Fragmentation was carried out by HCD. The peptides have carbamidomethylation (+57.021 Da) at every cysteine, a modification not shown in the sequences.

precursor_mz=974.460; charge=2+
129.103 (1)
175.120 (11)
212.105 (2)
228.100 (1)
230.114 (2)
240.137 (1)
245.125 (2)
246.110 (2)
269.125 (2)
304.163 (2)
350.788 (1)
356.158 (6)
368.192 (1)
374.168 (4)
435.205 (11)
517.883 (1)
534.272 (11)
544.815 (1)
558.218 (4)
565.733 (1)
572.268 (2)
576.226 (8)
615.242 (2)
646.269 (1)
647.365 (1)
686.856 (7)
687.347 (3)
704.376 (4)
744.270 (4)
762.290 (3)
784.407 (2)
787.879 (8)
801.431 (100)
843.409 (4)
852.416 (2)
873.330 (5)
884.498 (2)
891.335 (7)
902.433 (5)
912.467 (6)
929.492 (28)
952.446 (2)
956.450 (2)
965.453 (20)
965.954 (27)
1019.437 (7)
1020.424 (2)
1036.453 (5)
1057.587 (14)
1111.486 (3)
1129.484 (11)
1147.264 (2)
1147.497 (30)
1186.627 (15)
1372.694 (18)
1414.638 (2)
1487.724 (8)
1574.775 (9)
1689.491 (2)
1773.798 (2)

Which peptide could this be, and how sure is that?
SGTQSDGEEKQPGLVMER
Posterior probability: 99%
Next best: n/a

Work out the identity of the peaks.
y7 (801.43), b11 (1147.50), y8 (929.49), prec-NH3^2 (965.95), prec-H2O^2 (965.45), y12 (1372.69), y10 (1186.63), y9 (1057.59), y4 (534.27), b11-H2O (1129.48), y1 (175.12), y3 (435.21), b6 (576.23), y13 (1487.72), y14^2 (787.88), b10 (1019.44), y12^2 (686.86), b9 (891.34), y8-NH3 (912.47), b4-H2O (356.16), y16^2 (902.43), b9-H2O (873.33), y6 (704.38), b6-H2O (558.22), b4 (374.17), y6-NH3 (687.35), b8 (762.29), TQ-H2O internal (212.11), b14 (1414.64), y2 (304.16), b17 (1773.80), TQ internal (230.11), b7-H2O (615.24), y7-NH3 (784.41), b3 (246.11), b3-H2O (228.10), y5 (647.37), b11-NH3^2 (565.73)

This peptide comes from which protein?
LLGL scribble cell polarity complex component 2 (LLGL2, Q6P1M3), residues 961 to 978.

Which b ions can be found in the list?
b3, b4, b6, b8, b9, b10, b11, b14 and b17.